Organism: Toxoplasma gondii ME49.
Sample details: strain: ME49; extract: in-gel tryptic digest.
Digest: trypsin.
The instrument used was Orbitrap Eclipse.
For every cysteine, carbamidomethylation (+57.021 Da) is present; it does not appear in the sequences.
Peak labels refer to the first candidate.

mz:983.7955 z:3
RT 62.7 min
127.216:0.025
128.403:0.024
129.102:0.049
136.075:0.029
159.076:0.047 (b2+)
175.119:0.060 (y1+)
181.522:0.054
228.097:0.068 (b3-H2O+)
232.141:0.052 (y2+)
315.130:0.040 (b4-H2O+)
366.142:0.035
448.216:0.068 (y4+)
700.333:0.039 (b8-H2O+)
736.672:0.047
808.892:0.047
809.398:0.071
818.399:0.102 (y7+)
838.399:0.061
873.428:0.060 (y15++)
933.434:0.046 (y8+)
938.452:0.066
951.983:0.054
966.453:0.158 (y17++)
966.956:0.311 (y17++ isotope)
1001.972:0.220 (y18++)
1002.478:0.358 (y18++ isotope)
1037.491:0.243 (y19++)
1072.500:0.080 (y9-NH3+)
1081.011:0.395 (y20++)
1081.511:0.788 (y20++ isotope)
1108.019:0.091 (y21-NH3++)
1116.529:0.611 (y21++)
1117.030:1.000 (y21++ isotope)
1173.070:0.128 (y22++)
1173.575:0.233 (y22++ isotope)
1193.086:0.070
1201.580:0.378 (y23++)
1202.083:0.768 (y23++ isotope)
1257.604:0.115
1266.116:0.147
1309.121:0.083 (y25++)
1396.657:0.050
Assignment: ASSSSQGLASAAGEENTAQLRDQLESEGR 99%
Species: Toxoplasma gondii | Stretches of unproven order: A1-S2, S5-Q6, G13-E14, E15-R21, Q23-E25, S26-E27